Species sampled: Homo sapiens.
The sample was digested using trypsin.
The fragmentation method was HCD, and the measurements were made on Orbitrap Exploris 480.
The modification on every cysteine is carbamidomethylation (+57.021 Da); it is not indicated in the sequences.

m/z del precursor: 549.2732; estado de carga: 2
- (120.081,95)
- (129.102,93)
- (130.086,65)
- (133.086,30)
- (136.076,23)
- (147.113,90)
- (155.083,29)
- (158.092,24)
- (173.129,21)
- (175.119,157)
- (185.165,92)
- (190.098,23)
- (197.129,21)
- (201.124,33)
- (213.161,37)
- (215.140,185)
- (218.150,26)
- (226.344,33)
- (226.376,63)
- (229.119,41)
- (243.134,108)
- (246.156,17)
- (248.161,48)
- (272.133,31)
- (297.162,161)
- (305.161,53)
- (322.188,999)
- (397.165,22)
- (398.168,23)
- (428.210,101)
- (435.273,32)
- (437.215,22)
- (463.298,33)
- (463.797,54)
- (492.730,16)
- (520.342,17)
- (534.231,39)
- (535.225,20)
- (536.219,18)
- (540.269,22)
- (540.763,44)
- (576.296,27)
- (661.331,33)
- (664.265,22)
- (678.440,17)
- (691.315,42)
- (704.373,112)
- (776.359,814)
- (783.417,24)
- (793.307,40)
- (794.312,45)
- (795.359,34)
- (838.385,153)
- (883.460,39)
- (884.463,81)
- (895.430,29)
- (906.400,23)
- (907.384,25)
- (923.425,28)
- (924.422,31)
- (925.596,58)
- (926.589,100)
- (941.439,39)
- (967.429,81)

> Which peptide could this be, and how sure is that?
LEFDRDFR (99%)

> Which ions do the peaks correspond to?
322.188,y2
776.359,b6
215.140,a2
297.162,y4 2+
175.119,y1
838.385,y6-NH3
243.134,b2
428.210,y6 2+
120.081,immonium F
967.429,y7-NH3
305.161,y2-NH3
540.763,p-NH3 2+
691.315,y5-NH3
534.231,internal FDRD
661.331,b5
924.422,b7 isotope
272.133,internal DR
895.430,a7
923.425,b7
158.092,y1-NH3
906.400,b7-NH3
437.215,y3
540.269,p-H2O 2+
492.730,y7 2+